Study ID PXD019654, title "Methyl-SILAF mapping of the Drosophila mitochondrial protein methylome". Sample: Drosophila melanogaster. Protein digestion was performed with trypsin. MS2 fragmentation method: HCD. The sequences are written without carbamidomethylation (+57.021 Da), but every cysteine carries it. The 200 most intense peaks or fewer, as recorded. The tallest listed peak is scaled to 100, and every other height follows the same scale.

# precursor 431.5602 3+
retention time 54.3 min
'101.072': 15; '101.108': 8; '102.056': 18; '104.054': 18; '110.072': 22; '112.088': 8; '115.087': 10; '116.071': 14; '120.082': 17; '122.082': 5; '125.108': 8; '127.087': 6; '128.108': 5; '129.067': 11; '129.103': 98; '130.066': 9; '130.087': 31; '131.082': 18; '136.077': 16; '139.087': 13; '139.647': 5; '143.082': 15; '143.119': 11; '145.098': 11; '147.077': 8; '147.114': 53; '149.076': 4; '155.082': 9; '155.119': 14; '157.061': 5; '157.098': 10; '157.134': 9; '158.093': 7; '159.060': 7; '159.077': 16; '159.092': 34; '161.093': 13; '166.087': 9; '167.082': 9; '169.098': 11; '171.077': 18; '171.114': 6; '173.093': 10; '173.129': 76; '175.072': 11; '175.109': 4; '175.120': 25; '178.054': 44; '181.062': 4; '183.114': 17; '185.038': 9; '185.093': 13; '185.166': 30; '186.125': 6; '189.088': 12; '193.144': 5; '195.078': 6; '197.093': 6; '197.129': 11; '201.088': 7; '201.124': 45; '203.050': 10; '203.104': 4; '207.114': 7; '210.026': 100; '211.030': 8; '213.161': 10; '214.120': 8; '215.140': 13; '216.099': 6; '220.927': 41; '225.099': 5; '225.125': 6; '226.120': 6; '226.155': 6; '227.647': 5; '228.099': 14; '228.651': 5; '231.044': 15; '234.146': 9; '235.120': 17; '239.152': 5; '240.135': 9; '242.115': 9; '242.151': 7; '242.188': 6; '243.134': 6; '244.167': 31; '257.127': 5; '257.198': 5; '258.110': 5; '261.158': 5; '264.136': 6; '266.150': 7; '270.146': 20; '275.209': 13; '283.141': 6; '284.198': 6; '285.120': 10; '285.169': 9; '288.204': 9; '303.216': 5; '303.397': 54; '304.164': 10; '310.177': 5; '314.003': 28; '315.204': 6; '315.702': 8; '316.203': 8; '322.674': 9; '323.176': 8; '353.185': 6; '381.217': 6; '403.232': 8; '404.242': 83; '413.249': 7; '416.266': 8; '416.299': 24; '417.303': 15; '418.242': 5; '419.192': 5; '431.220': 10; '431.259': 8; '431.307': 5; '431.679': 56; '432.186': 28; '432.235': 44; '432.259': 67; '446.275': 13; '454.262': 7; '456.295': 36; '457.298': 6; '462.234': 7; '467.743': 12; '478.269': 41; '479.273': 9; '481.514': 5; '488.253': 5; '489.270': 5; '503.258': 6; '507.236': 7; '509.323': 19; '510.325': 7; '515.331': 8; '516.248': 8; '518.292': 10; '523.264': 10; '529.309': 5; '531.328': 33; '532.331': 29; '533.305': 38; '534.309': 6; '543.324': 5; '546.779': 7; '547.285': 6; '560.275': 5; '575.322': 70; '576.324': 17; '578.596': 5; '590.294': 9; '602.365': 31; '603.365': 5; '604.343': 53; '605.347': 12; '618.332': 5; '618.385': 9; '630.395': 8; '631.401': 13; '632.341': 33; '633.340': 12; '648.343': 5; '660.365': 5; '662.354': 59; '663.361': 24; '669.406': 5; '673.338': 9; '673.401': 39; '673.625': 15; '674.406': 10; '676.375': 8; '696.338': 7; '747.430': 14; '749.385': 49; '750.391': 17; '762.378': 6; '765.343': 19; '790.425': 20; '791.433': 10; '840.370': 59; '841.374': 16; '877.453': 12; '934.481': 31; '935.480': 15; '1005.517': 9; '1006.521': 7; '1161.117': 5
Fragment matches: y1 at 147.114, y2 at 275.209, y4 at 446.275, y5 at 533.305, y6 at 604.343, y7 at 790.425, y8 at 877.453, y9 at 934.481, y9++ at 467.743, y10 at 1005.517, y11++ at 546.779, y12++ at 590.294, b2 at 201.124, y1-H2O at 129.103, y1-NH3 at 130.087, y2-H2O at 257.198, b2-H2O at 183.114, b3-H2O at 270.146, a2 at 173.129, int. SAG at 216.099, imm(K) at 101.108, imm(W) at 159.092, y5 isotope at 534.309, y11++ isotope at 547.285, y6 isotope at 605.347, y7 isotope at 791.433, y9 isotope at 935.480, y10 isotope at 1006.521
Peptide: LSSAGSWASGNKK
Chance of being right: 0.99
Modified residues: none; Monoisotopic mass: 1291.6521 Da; Precursor mass error: +5.2 ppm; Share of listed intensity explained: 22%; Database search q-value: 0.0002; Source protein: Cytochrome c1, heme protein, mitochondrial (Cyt-c1, Q9VRL0); Protein positions: 28-40; Organism: Drosophila melanogaster; Stretches of unproven order: G10-N11